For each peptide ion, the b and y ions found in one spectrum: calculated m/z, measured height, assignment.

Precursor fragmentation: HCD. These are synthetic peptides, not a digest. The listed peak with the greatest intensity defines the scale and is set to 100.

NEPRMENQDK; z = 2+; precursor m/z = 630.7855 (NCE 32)
[147.113] 51 y1
[244.093] 22 b2
[262.140] 24 y2
[436.190] 4 b7^2+
[497.247] 2 b4
[500.219] 2 b8^2+
[504.241] 11 y4
[509.243] 100 y8^2+
[573.764] 7 y9^2+
[628.287] 4 b5
[757.330] 18 b6
[871.373] 33 b7
[999.431] 18 b8
[1017.478] 29 y8
[1114.458] 31 b9

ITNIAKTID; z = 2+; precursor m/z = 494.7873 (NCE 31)
[134.045] 23 y1
[215.139] 73 b2
[247.129] 6 y2
[329.182] 42 b3
[330.700] 2 y6^2+
[348.177] 6 y3
[371.727] 1 b7^2+
[428.269] 2 b8^2+
[438.245] 3 y8^2+
[442.266] 8 b4
[476.271] 47 y4
[513.303] 4 b5
[547.309] 100 y5
[641.398] 18 b6
[660.393] 34 y6
[742.446] 33 b7
[774.436] 59 y7
[855.530] 1 b8
[875.483] 38 y8

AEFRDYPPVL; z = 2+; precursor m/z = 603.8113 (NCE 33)
[132.102] 8 y1
[201.087] 3 b2
[328.223] 6 y3
[391.677] 11 b6^2+
[425.276] 18 y4
[440.203] 48 b7^2+
[488.730] 20 b8^2+
[504.257] 2 b4
[538.264] 2 b9^2+
[619.283] 19 b5
[782.347] 100 b6
[879.400] 9 b7
[1006.536] 4 y8
[1075.521] 12 b9

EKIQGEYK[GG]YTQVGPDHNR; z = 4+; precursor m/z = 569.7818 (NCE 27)
[175.119] 3 y1
[213.614] 5 y3^2+
[258.145] 5 b2
[289.162] 7 y2
[319.654] 22 y5^2+
[341.837] 2 y9^3+
[348.165] 40 y6^2+
[371.229] 10 b3
[396.191] 2 y10^3+
[397.699] 18 y7^2+
[426.221] 17 y3
[452.226] 1 b10^3+
[461.728] 12 y8^2+
[476.904] 16 y11^3+
[499.287] 6 b4
[512.252] 47 y9^2+
[531.259] 26 y12^3+
[545.780] 6 b8^2+
[574.273] 5 y13^3+
[593.280] 25 y14^3+
[593.784] 100 y10^2+
[627.312] 2 b9^2+
[635.966] 9 y15^3+
[638.300] 49 y5
[673.661] 14 y16^3+
[677.836] 5 b10^2+
[685.352] 10 b6
[695.322] 80 y6
[714.853] 22 y11^2+
[716.359] 9 y17^3+
[741.865] 7 b11^2+
[794.390] 27 y7
[796.384] 16 y12^2+
[848.415] 12 b7
[860.906] 2 y13^2+
[889.416] 15 y14^2+
[922.449] 5 y8
[953.446] 3 y15^2+
[1023.497] 3 y9

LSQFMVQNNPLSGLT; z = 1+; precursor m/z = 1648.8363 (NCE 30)
[329.182] 19 b3
[587.340] 100 y6
[607.291] 44 b5
[701.383] 13 y7
[706.359] 45 b6
[834.418] 25 b7
[943.484] 9 y9
[948.461] 27 b8
[1042.553] 9 y10
[1062.504] 37 b9

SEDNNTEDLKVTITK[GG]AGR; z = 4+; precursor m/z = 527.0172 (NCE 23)
[175.119] 2 y1
[217.082] 63 b2
[232.140] 10 y2
[273.161] 9 y4^2+
[303.178] 33 y3
[323.685] 25 y5^2+
[332.109] 7 b3
[380.227] 6 y6^2+
[400.919] 7 y10^3+
[430.751] 3 y7^2+
[446.152] 3 b4
[544.333] 7 y9^2+
[545.315] 22 y4
[553.972] 8 y14^3+
[560.195] 5 b5
[591.987] 10 y15^3+
[600.875] 9 y10^2+
[623.283] 3 b11^2+
[625.309] 13 b16^3+
[630.329] 100 y16^3+
[646.363] 27 y5
[658.388] 29 y11^2+
[661.242] 4 b6
[673.343] 7 y17^3+
[673.807] 9 b12^2+
[722.910] 33 y12^2+
[730.349] 4 b13^2+
[759.447] 6 y6
[773.433] 15 y13^2+
[780.873] 4 b14^2+
[830.455] 13 y14^2+
[860.495] 6 y7
[905.312] 3 b8

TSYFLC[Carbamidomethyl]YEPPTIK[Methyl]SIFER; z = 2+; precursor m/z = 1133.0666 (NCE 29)
[175.119] 4 y1
[352.150] 11 b3
[451.230] 3 y3
[499.219] 15 b4
[601.351] 22 y10^2+
[612.303] 4 b5
[651.346] 7 y5
[793.457] 3 y6
[827.419] 8 y13^2+
[883.961] 15 y14^2+
[906.541] 3 y7
[957.495] 9 y15^2+
[1039.027] 10 y16^2+
[1064.439] 8 b8
[1104.641] 5 y9
[1201.694] 100 y10
[1330.737] 17 y11
[1493.800] 15 y12
[1653.830] 13 y13

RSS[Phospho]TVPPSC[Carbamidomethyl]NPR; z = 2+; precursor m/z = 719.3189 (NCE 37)
[175.119] 27 y1
[244.140] 13 b2
[272.172] 16 y2
[827.383] 100 y7
[926.451] 18 y8
[1027.499] 20 y9